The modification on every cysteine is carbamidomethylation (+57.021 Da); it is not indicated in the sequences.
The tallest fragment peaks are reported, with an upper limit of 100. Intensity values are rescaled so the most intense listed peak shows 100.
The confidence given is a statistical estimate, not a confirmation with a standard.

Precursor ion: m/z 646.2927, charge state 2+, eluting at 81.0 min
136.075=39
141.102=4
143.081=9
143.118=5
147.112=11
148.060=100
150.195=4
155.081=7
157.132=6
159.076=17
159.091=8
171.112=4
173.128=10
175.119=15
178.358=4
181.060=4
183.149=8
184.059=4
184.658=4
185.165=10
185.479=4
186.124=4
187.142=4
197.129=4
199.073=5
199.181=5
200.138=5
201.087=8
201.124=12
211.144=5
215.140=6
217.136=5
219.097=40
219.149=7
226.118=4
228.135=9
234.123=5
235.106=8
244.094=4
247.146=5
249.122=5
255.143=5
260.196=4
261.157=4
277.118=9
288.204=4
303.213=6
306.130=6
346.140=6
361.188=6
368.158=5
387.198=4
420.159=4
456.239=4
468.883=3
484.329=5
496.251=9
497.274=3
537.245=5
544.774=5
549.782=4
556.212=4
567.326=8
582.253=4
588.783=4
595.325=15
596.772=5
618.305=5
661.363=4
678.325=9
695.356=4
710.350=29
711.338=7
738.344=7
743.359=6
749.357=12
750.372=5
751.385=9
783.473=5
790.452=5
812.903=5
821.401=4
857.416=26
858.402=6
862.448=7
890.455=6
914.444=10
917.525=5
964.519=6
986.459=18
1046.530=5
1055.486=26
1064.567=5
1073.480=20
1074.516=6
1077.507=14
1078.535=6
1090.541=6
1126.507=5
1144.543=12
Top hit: KFGYVDFESAE
How sure: almost certain, 99%
Competing matches: -
Precursor mass error: -4.6 ppm | Matched intensity: 46% | Cleavages seen: 7 of 10
Ion assignments: 148.060 is y1, 219.097 is y2, 306.130 is y3, 496.251 is b4, 595.325 is b5, 710.350 is b6, 857.416 is b7, 986.459 is b8, 1073.480 is b9, 537.245 is b9^2, 1144.543 is b10, 201.087 is y2-H2O, 1055.486 is b9-H2O, 1126.507 is b10-H2O, 567.326 is a5, 159.076 is internal SA, 249.122 is internal FE-CO, 277.118 is internal FE, 368.158 is internal FGY, 136.075 is immonium Y

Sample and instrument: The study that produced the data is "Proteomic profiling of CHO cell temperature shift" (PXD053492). Sample origin: Cricetulus griseus. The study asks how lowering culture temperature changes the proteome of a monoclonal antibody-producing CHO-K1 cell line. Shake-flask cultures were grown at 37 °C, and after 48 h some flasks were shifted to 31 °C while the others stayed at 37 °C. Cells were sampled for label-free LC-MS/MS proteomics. Recorded for this sample: strain: CHO-K1 (monoclonal antibody producing); material: cells; medium: SFM-II; treatment: 37 °C (no shift). Protease: trypsin. Fragmentation: HCD; instrument: Orbitrap Eclipse.